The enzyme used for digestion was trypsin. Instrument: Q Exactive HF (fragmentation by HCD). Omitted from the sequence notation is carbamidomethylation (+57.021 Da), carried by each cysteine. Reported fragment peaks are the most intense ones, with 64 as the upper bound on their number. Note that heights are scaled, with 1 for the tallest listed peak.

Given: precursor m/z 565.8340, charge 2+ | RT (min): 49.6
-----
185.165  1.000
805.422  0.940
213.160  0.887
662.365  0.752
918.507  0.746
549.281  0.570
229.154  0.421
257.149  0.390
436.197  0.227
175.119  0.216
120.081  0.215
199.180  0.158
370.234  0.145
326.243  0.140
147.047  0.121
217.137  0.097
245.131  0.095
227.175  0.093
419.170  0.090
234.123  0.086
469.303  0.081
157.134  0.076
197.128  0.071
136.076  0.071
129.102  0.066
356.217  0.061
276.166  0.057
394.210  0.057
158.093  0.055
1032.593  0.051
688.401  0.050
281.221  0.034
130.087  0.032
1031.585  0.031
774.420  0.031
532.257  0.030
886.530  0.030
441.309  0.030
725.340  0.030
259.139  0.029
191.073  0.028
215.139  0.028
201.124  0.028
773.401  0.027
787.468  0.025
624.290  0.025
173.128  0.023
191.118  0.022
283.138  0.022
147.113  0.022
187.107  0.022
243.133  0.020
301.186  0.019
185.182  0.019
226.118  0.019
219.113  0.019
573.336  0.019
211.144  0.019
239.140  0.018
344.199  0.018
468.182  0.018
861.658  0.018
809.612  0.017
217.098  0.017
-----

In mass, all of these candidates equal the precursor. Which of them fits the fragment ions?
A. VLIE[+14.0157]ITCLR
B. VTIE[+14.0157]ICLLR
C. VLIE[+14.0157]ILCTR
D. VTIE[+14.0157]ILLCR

Candidate C. Matching b and y ions: 9 for A, 3 for B, 11 for C and 3 for D.

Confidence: fairly confident, 90%
Assigned peaks:
y1-17: 158.093
y1: 175.119
a2: 185.165
LI-28 internal: 199.180
b2: 213.160
LI internal: 227.175
IE[+14.0157]-28 internal: 229.154
IE[+14.0157]-18 internal: 239.140
IE[+14.0157] internal: 257.149
y2-17: 259.139
y2: 276.166
b3: 326.243
LIE[+14.0157] internal: 370.234
y6-18^2+: 394.210
y3-17: 419.170
y3: 436.197
a4: 441.309
b4: 469.303
y4-17: 532.257
y4: 549.281
y5: 662.365
y6: 805.422
y7: 918.507
y8: 1031.585